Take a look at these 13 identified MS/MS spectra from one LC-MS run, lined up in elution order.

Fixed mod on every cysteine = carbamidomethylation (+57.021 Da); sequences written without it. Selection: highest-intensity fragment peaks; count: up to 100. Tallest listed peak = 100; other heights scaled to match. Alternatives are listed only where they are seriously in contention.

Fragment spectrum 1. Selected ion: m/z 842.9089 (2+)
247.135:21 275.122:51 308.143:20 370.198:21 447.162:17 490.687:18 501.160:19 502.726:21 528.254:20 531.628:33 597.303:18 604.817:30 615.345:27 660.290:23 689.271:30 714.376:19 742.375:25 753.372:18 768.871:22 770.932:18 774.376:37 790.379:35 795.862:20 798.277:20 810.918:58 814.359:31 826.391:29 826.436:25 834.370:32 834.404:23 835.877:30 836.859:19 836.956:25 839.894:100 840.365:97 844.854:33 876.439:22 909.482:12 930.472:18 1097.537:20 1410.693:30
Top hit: HHLAETIQM(+15.99)GYGSPK
How sure: 0.90
Modified residues: oxidation on M9 | Explained intensity: 21% | Backbone bonds with an ion: 4 of 14 | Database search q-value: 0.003 | Precursor neutral mass: 1683.803 Da | Order taken from the database: L3-E5, T6-Q8, M9-K15
Interpreted peaks: 247.135 a2, 275.122 b2, 370.198 b3-18, 742.375 y14-64(2+), 774.376 y14(2+), 834.404 p-17(2+), 930.472 b8, 1097.537 y10, 1410.693 y13

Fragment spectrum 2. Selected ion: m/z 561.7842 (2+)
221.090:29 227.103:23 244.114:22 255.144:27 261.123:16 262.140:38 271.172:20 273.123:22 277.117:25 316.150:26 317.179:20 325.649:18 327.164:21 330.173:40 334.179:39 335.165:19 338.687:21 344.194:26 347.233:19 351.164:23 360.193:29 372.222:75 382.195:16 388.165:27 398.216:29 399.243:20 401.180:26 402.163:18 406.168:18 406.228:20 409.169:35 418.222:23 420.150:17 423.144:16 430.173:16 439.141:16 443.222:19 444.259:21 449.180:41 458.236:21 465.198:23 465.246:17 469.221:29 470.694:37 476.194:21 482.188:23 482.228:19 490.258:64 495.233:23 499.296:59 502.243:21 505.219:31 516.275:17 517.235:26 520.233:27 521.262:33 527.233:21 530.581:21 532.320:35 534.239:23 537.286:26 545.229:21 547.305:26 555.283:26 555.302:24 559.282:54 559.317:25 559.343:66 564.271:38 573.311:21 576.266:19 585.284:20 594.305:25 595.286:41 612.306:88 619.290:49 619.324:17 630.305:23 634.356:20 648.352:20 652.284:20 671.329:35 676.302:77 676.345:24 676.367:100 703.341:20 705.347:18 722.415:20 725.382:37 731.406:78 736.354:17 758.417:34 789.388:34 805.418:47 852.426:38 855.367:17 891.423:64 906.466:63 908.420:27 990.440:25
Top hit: YGLIGPNGM(+15.99)GK
How sure: 0.90
Modified residues: oxidation on M9 | Explained intensity: 13% | Backbone bonds with an ion: 5 of 10 | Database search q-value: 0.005 | Precursor neutral mass: 1121.554 Da | Order taken from the database: Y1-G2, P6-G8, M9-K11
Interpreted peaks: 221.090 b2, 334.179 b3, 351.164 y3, 443.222 y9-17(2+), 458.236 y5-64, 555.283 y6-64, 612.306 y7-64, 619.290 y6, 676.302 y7, 789.388 y8

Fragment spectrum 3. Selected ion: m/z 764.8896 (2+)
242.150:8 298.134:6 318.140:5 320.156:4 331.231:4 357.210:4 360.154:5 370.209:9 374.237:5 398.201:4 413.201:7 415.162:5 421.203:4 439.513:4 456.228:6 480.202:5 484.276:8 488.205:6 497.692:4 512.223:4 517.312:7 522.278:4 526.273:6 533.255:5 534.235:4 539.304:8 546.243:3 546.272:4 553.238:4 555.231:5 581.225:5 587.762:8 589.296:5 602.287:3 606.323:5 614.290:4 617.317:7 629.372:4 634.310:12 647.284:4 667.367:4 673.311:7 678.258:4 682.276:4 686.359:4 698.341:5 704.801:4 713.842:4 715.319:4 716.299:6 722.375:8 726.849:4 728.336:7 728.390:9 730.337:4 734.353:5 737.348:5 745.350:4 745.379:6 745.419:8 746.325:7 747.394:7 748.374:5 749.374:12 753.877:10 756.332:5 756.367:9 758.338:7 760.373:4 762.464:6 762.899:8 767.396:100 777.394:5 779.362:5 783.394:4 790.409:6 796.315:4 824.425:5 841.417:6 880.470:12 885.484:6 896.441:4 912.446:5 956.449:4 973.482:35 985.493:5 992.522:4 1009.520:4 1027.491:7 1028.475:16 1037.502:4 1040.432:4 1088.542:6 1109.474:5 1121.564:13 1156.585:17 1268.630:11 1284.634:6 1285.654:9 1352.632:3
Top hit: ARDEAANLADQLNK
How sure: 0.90
Modified residues: none | Explained intensity: 9% | Backbone bonds with an ion: 7 of 13 | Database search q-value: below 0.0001 | Precursor neutral mass: 1527.765 Da | Order taken from the database: A1-A6, N13-K14
Interpreted peaks: 357.210 y3-17, 374.237 y3, 614.290 b6, 617.317 y5, 728.336 b7, 756.367 p-17(2+), 841.417 b8, 912.446 b9, 1027.491 b10, 1268.630 b12
Probable co-eluting peptide: LQQFENVQNLHR (2+), giving 242.150 b2, 370.209 b3, 539.304 y4, 667.367 y5, 1009.520 y8, 1156.585 y9

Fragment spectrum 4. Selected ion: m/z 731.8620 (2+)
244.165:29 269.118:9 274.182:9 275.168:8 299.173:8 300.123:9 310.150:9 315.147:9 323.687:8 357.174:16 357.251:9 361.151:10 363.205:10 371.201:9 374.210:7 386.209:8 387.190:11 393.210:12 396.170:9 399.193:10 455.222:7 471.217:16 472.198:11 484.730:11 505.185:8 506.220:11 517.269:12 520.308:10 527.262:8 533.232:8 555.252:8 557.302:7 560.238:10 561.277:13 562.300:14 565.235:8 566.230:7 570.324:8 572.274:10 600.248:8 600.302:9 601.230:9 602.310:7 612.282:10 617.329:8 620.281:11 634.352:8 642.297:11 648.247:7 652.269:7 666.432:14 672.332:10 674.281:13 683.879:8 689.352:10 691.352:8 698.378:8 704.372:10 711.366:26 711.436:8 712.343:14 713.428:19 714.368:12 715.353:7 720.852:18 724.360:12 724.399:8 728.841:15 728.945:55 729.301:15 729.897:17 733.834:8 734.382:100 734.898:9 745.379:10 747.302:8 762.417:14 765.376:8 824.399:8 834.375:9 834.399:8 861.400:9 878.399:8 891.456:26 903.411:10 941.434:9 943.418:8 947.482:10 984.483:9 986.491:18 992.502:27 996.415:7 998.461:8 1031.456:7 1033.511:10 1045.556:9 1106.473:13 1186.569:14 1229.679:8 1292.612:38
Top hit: AVGDQTEQNYLPK
How sure: 0.99
Modified residues: none | Explained intensity: 19% | Backbone bonds with an ion: 8 of 12 | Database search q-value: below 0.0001 | Precursor neutral mass: 1461.709 Da | Order taken from the database: A1-V2, G3-Q5, P12-K13
Interpreted peaks: 244.165 y2, 357.251 y3, 471.217 b5, 520.308 y4, 555.252 b6-17, 572.274 b6, 617.329 y5-17, 634.352 y5, 745.379 y6-17, 762.417 y6, 891.456 y7, 943.418 b9, 992.502 y8, 1106.473 b10, 1292.612 y11

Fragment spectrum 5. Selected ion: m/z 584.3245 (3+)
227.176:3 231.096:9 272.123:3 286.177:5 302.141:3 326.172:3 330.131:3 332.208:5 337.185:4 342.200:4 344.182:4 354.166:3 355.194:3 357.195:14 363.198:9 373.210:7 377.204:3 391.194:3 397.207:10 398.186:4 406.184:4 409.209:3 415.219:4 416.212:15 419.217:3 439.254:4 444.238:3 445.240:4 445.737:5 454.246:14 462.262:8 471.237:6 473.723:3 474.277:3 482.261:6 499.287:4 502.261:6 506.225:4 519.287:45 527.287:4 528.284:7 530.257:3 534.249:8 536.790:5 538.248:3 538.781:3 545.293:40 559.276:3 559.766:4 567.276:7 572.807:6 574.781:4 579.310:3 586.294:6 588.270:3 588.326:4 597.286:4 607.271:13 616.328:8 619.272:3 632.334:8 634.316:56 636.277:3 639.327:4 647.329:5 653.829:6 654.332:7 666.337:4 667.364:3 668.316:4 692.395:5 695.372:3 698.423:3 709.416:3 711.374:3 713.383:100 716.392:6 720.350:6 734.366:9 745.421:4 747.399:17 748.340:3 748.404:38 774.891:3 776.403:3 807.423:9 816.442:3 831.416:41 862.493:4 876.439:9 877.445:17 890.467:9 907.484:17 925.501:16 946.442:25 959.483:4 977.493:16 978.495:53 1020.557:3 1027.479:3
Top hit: QLKEPIDTIPAPATEK
How sure: 0.90
Modified residues: none | Explained intensity: 28% | Backbone bonds with an ion: 6 of 15 | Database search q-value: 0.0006 | Precursor neutral mass: 1749.952 Da | Order taken from the database: Q1-E4, P5-T8, P12-A13, T14-K16
Interpreted peaks: 326.172 int. PID, 337.185 int. PAPA, 357.195 y7(2+), 377.204 y3, 454.246 b8-18(2+), 482.261 b4-17, 499.287 b4, 527.287 y5-18, 545.293 y5, 567.276 int. PAPATE, 579.310 b5-17, 616.328 y6, 692.395 b6-17, 695.372 y7-18, 713.383 y7, 807.423 b7-17, 907.484 b8-18, 925.501 b8
Probable co-eluting peptide: LSDKYQEYITDSER (3+), giving 391.194 y3, 607.271 y5, 720.350 y6, 1027.479 b8

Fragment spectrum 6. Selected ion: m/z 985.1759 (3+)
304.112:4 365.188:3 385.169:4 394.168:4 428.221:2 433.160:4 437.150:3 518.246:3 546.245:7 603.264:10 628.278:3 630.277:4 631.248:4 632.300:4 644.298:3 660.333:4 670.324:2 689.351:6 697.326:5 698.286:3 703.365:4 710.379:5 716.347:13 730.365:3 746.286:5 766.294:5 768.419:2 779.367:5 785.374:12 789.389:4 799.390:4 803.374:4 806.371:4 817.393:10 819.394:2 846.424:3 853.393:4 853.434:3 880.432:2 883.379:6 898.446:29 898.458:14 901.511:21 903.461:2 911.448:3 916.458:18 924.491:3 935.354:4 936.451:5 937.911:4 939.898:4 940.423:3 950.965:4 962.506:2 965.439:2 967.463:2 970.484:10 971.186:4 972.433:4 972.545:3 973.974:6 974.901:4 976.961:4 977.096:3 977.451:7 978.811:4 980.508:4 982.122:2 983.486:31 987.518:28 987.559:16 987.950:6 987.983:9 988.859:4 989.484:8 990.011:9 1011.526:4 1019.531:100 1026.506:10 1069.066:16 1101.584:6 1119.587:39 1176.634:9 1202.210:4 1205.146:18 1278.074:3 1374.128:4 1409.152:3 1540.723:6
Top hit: SSEELGITVPSKPPQNSTEAPLTSTLNR
How sure: 0.90
Modified residues: none | Explained intensity: 42% | Backbone bonds with an ion: 10 of 27 | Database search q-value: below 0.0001 | Precursor neutral mass: 2952.506 Da | Order taken from the database: S1-E3, P10-T18, P21-R28
Interpreted peaks: 304.112 b3, 433.160 b4, 518.246 a5, 546.245 b5, 603.264 b6, 703.365 b14-17(2+), 716.347 b7, 799.390 b8-18, 817.393 b8, 898.446 b9-18, 901.511 y8, 916.458 b9, 962.506 y18-17(2+), 972.545 y9, 1019.531 y19(2+), 1069.066 y20(2+), 1101.584 y10, 1119.587 y21(2+)

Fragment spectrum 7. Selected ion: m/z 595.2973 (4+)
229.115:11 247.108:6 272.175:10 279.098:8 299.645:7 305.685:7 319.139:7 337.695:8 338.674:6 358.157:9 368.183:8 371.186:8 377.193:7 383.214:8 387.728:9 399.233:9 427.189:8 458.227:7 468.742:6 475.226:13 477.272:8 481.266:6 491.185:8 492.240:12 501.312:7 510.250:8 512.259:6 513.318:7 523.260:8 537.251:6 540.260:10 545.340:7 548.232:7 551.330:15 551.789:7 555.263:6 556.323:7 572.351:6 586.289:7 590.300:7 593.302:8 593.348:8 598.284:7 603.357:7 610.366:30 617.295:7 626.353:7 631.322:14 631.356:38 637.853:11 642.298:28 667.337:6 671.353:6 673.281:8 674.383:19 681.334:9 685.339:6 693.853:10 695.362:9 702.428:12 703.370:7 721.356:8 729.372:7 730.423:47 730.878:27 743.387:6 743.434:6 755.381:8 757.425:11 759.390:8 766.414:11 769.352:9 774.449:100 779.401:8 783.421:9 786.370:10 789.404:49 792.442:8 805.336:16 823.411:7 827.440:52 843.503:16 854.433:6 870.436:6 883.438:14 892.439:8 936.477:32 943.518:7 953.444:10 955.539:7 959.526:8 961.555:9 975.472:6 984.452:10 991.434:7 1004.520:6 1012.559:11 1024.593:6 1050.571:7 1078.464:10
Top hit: VM(+15.99)IDESNLADYVGKPVFHAEK
How sure: 0.99
Modified residues: oxidation on M2 | Explained intensity: 16% | Backbone bonds with an ion: 11 of 20 | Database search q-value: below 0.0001 | Precursor neutral mass: 2377.160 Da | Order taken from the database: V1-M2, I3-D4, E5-N7, P15-V16, F17-K21
Interpreted peaks: 247.108 b2, 475.226 b4, 556.323 y10(2+), 631.322 y5, 637.853 y11(2+), 673.281 b6-18, 695.362 y12(2+), 730.878 y13(2+), 805.336 b7, 827.440 y7, 854.433 b8-64, 955.539 y8, 1012.559 y9

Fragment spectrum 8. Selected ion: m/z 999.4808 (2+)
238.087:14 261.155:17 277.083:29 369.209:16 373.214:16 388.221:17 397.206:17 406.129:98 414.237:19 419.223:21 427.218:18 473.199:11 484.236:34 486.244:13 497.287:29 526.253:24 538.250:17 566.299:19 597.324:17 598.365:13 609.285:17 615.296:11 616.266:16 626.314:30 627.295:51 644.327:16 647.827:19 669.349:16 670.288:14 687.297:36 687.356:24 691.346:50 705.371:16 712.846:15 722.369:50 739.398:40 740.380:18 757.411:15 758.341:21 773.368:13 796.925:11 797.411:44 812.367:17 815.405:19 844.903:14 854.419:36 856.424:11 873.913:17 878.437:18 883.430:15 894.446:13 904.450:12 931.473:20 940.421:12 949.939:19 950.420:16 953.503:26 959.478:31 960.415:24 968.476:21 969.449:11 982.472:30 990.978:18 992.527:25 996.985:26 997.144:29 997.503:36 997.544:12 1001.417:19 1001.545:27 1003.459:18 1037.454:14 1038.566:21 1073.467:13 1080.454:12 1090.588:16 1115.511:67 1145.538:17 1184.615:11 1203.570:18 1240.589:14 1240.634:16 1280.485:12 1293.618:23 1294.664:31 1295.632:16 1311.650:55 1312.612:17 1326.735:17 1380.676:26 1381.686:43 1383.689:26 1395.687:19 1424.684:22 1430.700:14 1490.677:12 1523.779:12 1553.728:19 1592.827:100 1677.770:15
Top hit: M(+15.99)EEPIAADSPYVLFSANK
How sure: 0.99
Modified residues: oxidation on M1 | Explained intensity: 25% | Backbone bonds with an ion: 9 of 17 | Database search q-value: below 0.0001 | Precursor neutral mass: 1996.947 Da | Order taken from the database: M1-E2, P4-I5, D8-S9, P10-L13, S15-A16, N17-K18
Interpreted peaks: 261.155 y2, 277.083 b2, 406.129 b3, 419.223 y4, 566.299 y5, 616.266 b5, 647.827 y12-17(2+), 687.297 b6, 739.398 y14-18(2+), 758.341 b7, 796.925 y15(2+), 960.415 b9, 990.978 p-17(2+), 1038.566 y9, 1240.634 y11, 1311.650 y12, 1592.827 y15

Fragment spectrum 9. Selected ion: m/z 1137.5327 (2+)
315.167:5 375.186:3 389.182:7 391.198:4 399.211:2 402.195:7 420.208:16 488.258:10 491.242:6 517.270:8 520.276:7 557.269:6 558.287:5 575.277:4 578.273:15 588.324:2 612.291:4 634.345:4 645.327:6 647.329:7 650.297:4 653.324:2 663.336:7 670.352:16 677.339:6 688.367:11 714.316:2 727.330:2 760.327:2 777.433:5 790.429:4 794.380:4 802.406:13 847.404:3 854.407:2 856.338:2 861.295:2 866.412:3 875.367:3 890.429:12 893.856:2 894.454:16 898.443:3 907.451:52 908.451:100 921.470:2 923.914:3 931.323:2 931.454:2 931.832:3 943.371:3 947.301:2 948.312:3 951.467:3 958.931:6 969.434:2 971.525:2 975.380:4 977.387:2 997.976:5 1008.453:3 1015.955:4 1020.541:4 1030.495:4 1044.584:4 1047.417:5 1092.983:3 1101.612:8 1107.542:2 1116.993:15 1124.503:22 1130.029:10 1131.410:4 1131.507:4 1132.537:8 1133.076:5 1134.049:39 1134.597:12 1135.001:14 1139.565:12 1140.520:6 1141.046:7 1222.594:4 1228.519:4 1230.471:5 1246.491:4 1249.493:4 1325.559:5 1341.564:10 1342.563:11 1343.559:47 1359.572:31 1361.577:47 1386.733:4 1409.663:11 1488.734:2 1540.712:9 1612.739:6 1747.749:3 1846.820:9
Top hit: ESVYALAMNDTGTMLVSGGTEK
How sure: 0.90
Modified residues: none | Explained intensity: 9% | Backbone bonds with an ion: 9 of 21 | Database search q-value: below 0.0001 | Precursor neutral mass: 2273.051 Da | Order taken from the database: E1-Y4, A5-L6, N9-T13, G18-K22
Interpreted peaks: 491.242 y5, 578.273 y6, 645.327 b6-18, 663.336 b6, 677.339 y7, 790.429 y8, 847.404 b8-18, 854.407 y17-17(2+), 898.443 y18(2+), 921.470 y9, 1409.663 y14, 1540.712 y15

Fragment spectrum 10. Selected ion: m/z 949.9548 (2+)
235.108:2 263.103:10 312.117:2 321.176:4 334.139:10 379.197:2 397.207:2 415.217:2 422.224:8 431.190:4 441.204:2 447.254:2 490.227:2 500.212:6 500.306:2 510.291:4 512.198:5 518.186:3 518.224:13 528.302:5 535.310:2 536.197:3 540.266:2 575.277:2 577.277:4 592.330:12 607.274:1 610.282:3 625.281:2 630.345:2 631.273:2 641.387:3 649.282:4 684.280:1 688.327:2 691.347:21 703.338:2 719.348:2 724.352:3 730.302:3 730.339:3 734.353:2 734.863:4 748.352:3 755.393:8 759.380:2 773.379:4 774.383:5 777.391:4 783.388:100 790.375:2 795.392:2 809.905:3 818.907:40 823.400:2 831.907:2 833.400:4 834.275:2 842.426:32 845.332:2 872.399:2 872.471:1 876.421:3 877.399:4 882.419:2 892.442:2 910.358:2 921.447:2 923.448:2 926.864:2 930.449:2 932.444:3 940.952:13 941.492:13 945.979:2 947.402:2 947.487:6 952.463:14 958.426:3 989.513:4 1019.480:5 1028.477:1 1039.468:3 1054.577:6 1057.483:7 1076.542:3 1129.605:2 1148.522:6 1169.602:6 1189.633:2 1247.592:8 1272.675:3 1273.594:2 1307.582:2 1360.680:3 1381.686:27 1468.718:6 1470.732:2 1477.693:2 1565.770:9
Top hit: FDAPSPDDLVSYGLTSSK
How sure: 0.99
Modified residues: none | Explained intensity: 69% | Backbone bonds with an ion: 14 of 17 | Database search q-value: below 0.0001 | Precursor neutral mass: 1897.895 Da | Order taken from the database: P6-D7, S16-K18
Interpreted peaks: 235.108 a2, 263.103 b2, 321.176 y3, 334.139 b3, 415.217 int. DLVS, 422.224 y4, 431.190 b4, 490.227 a5, 500.212 b5-18, 512.198 int. PSPDD, 518.224 b5, 535.310 y5, 540.266 int. PDDLV, 592.330 y6, 625.281 int. PSPDDL, 691.347 y13(2+), 730.302 b7, 734.863 y14(2+), 755.393 y7, 774.383 y15-18(2+), 783.388 y15(2+), 809.905 y16-18(2+), 818.907 y16(2+), 842.426 y8, 845.332 b8, 876.421 y17(2+), 940.952 p-18(2+), 941.492 y9, 1039.468 b10-18, 1054.577 y10, 1057.483 b10, 1169.602 y11, 1307.582 b12, 1381.686 y13, 1468.718 y14, 1477.693 b14, 1565.770 y15

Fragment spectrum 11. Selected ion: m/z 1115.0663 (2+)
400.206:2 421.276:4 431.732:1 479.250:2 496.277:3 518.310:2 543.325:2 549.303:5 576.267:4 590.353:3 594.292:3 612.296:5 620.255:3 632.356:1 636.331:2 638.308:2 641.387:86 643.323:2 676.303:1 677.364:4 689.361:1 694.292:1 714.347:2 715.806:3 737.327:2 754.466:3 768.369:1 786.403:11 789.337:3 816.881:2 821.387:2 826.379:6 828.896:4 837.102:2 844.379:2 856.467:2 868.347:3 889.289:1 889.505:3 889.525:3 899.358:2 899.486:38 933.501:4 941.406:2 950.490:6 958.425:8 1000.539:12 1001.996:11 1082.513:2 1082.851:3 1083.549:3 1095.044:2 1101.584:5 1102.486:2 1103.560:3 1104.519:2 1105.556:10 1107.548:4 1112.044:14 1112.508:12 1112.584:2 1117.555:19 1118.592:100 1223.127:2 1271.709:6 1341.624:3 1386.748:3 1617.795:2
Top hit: LDTPNATMNPDAVLVQSLMAK
How sure: 0.90
Modified residues: none | Explained intensity: 11% | Backbone bonds with an ion: 7 of 20 | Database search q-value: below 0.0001 | Precursor neutral mass: 2228.118 Da | Order taken from the database: L1-T3, P4-A6, T7-M8, P10-V13, L14-V15, S17-K21
Interpreted peaks: 549.303 y5, 594.292 b6-18, 612.296 b6, 677.364 y6, 826.379 b8-18, 844.379 b8, 889.525 y8, 941.406 b9-17, 950.490 y18(2+), 958.425 b9, 1271.709 y12

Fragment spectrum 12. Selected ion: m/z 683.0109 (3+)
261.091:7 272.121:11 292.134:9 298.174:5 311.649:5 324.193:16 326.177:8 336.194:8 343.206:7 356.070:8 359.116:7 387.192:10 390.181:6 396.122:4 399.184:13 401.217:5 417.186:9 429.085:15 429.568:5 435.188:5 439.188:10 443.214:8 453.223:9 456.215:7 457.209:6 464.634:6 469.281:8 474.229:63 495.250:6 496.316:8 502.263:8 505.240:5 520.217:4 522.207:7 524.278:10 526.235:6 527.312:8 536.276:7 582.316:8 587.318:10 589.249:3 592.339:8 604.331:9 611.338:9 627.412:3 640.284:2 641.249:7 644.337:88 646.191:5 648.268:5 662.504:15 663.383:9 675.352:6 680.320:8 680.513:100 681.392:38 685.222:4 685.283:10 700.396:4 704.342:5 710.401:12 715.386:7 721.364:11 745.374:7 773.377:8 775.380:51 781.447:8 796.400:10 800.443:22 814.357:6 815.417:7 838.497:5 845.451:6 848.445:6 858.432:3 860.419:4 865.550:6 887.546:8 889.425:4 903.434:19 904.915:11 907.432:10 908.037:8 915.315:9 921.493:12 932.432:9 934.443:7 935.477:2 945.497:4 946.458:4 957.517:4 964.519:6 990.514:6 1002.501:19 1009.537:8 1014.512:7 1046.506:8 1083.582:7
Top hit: GVDYPDVSLVVQMGLPSDR
How sure: 0.99
Modified residues: none | Explained intensity: 29% | Backbone bonds with an ion: 9 of 18 | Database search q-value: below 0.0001 | Precursor neutral mass: 2046.011 Da | Order taken from the database: G1-D3, P5-L9, P16-R19
Interpreted peaks: 272.121 b3, 298.174 int. LPS, 435.188 b4, 443.214 y8-18(2+), 456.215 y4-18, 457.209 y4-17, 474.229 y4, 587.318 y5, 611.338 int. PDVSLV, 644.337 y6, 775.380 y7, 903.434 y8, 946.458 b9, 1002.501 y9, 1083.582 y10-18

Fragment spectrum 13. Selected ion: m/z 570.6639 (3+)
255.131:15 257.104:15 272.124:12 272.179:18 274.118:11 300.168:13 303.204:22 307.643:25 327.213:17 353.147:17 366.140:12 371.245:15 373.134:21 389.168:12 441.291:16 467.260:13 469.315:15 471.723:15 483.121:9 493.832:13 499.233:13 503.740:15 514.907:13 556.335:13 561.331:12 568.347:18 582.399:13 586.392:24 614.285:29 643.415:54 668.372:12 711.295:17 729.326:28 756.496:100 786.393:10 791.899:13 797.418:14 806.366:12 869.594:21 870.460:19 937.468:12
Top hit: NEEIQNLILGLGLGVK
How sure: 0.90
Modified residues: none | Explained intensity: 39% | Backbone bonds with an ion: 7 of 15 | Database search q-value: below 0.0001 | Precursor neutral mass: 1708.970 Da | Order taken from the database: N1-E3, I4-Q5, N6-L7, L11-L13, G14-K16
Interpreted peaks: 303.204 y3, 373.134 b3, 586.392 y6, 614.285 b5, 643.415 y7, 711.295 b6-17, 756.496 y8, 869.594 y9, 937.468 b8-17

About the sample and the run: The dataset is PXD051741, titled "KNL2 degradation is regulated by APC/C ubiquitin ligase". Sample species: Arabidopsis thaliana. Sample conditions: extract: IgG bead affinity purification, in-gel tryptic digest. The sample was digested using trypsin. Tandem mass spectra were obtained on maXis.